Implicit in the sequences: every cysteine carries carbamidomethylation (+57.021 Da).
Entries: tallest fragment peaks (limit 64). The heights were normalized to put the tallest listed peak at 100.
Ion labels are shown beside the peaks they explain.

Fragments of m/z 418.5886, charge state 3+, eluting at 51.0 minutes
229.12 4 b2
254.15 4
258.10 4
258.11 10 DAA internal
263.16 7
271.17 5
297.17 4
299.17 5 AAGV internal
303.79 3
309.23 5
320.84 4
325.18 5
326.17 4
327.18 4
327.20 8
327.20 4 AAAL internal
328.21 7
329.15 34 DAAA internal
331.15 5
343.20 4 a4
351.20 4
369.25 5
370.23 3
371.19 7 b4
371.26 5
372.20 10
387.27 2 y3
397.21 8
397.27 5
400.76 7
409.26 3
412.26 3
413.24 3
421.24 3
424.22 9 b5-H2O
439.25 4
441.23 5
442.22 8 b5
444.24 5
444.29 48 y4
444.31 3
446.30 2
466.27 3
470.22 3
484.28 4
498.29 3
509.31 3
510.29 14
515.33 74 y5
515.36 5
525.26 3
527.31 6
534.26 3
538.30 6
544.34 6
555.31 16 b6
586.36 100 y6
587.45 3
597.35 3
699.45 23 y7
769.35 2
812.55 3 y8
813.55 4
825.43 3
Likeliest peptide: LDAAALIAAGVIR
How sure: near certain, 99%
PTMs: none
Calculated monoisotopic mass: 1252.7503 Da
Explained intensity: 62%
Backbone bonds with an ion: 8 of 12
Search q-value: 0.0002
Species: Caulobacter vibrioides
Neutral mass: 1252.744 Da
Residues whose order the peaks leave open: L1-D2, V11-R13

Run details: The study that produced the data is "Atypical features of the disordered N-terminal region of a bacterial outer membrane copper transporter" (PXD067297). The sample under study is from Caulobacter vibrioides NA1000. Experimental condition: strain: NA1000; medium: PYE. Digestion: trypsin. Measured on timsTOF Pro.